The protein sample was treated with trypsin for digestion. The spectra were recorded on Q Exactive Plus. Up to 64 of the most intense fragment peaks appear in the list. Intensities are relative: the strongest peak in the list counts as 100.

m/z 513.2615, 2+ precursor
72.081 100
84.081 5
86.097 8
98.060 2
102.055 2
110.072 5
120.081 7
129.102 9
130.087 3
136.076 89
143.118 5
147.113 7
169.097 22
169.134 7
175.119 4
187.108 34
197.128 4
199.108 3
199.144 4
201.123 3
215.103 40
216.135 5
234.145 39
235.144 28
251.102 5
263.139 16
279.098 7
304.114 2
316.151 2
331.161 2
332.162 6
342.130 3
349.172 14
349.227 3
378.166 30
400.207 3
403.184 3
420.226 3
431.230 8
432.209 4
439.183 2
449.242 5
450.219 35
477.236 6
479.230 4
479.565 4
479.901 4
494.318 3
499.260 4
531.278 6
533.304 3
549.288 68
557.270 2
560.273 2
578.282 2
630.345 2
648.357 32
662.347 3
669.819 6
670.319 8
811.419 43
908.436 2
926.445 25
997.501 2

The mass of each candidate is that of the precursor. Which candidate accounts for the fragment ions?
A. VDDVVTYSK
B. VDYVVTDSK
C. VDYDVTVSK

B, peptide VDYVVTDSK.

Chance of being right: 0.99
Fragment ions: 72.081 V immonium, 84.081 K-NH3 immonium, 129.102 y1-H2O, 130.087 y1-NH3, 136.076 Y immonium, 147.113 y1, 187.108 a2, 199.144 int. VV, 201.123 int. VT, 215.103 b2, 216.135 y2-H2O, 234.145 y2, 235.144 int. YV-CO, 251.102 int. DY-CO, 263.139 int. YV, 279.098 int. DY, 304.114 int. TDS, 316.151 int. VTD, 331.161 y3-H2O, 349.172 y3, 378.166 b3, 403.184 int. VTDS, 432.209 y4-H2O, 449.242 a4, 450.219 y4, 477.236 b4, 531.278 y5-H2O, 549.288 y5, 630.345 y6-H2O, 648.357 y6, 811.419 y7, 908.436 y8-H2O, 926.445 y8